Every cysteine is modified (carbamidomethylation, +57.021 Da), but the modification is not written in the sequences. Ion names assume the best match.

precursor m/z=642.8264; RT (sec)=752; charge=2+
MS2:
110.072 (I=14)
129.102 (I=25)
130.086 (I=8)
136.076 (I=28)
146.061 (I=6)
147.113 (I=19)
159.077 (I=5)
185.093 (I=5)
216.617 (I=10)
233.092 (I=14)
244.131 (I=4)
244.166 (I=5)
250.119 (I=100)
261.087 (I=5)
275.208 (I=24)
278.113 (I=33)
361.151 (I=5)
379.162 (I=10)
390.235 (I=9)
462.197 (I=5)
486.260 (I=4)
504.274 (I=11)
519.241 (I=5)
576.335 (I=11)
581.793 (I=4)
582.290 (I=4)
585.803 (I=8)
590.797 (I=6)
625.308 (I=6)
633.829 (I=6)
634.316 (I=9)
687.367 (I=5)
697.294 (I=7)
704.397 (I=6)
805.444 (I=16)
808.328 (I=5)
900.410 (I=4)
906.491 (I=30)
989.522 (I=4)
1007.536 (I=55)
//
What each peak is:
  129.10 y1-H2O
  130.09 y1-NH3
  136.08 imm. Y
  147.11 y1
  244.13 int(DK)
  250.12 a2
  261.09 b2-NH3
  275.21 y2
  278.11 b2
  361.15 b3-H2O
  379.16 b3
  390.24 y3
  462.20 b4-H2O
  504.27 y9^2+
  576.34 y5
  585.80 y10^2+
  634.32 precursor-NH3^2+
  687.37 y6-NH3
  704.40 y6
  805.44 y7
  906.49 y8
  989.52 y9-H2O
  1007.54 y9
Ranked matches:
#1 NYTTTQSVDKK (prob. 0.99)
Modifications: none; Chemical formula: C54H89N15O21; Bond coverage: 9 of 10; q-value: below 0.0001; Measured neutral mass: 1283.638 Da; Order taken from the database: S7-V8

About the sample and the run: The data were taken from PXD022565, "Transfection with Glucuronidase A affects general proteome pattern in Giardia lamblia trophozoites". The origin of the sample is Giardia duodenalis assemblage B. Conditions of this sample: strain: WBC6; material: trophozoites; genotype: wild type (untransfected); medium: modified TYI-S-33. Protein digestion was performed with trypsin. Fragmentation: HCD; instrument: Q Exactive HF.